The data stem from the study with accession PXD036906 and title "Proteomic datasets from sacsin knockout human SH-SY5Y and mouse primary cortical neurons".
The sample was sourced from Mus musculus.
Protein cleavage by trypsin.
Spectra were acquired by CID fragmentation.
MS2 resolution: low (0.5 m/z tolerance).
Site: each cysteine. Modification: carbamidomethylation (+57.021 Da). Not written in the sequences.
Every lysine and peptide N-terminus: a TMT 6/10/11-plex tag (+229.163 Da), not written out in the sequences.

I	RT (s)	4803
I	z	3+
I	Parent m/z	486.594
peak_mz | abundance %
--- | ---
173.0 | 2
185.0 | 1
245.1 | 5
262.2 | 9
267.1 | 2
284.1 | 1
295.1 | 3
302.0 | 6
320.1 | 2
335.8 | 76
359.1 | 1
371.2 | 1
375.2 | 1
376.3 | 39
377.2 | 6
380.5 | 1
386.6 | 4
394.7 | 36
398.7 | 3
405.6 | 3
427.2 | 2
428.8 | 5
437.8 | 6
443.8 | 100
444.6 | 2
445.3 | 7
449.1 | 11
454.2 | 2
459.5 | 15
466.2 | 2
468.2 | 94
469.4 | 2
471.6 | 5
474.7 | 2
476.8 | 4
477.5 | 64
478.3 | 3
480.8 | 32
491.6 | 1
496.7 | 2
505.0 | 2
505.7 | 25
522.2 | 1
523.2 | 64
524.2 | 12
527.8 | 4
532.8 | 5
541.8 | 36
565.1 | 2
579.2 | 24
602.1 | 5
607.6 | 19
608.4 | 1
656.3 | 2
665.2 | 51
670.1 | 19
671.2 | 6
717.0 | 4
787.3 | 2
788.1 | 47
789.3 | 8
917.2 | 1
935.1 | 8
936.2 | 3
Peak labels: 376.3 y1 +K | 523.2 y2 +F | 262.2 y2^2 | 787.3 y4 +S[Phospho]P | 394.7 y4^2 | 935.1 b5 | 541.8 b6^2 +F | 468.2 b5^2 or y5^2 | 480.8 precursor-H2O^3 | 936.2 b5 isotope
Plausible peptides:
- FFFS[Phospho]PFK	strong, 95%
PTMs: phosphorylation on S4; Formula: C66[13C]8H103N10[15N]2O16P; Theoretical neutral mass: 1456.7562 Da; Share of listed intensity explained: 35%; Bond coverage: 3 of 6; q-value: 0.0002; Protein's organism: Mus musculus